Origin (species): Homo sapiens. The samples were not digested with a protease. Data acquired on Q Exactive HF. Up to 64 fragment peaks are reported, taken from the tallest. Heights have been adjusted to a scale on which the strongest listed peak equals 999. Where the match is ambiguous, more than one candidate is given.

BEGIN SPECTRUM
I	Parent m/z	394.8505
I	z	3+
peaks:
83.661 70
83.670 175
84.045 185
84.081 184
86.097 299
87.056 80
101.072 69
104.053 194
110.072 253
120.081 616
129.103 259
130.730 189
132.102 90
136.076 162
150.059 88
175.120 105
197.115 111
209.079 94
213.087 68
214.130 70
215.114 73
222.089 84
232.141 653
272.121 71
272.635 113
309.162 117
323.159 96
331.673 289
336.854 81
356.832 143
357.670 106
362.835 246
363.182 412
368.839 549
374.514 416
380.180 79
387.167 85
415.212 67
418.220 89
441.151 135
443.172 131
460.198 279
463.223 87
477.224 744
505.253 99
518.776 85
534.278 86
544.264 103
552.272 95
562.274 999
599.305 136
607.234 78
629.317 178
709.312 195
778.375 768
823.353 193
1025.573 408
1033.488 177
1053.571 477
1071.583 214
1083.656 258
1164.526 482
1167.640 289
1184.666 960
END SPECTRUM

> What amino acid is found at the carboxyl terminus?
M (methionine).

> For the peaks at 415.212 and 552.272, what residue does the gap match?
The step is 137.060; histidine (H) has residue mass 137.059 and matches it.

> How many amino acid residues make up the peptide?
Length: 9 residues.

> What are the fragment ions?
y1 (150.06), y3 (415.21), y4 (552.27), y6 (778.38), y7^2 (463.22), b8 (1033.49), b3-H2O (387.17), a1 (101.07), immonium E-H2O (84.05), immonium K-NH3 (84.08), immonium M (104.05), immonium H (110.07), immonium F (120.08)

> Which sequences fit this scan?
QEFPEHHKM (near certain, 99%)

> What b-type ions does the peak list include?
b8.

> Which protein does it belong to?
Zinc finger protein 131 (ZNF131, P52739), residues 11 to 19.

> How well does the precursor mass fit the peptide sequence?
The theoretical m/z is 394.8502, which gives an error of +0.8 ppm.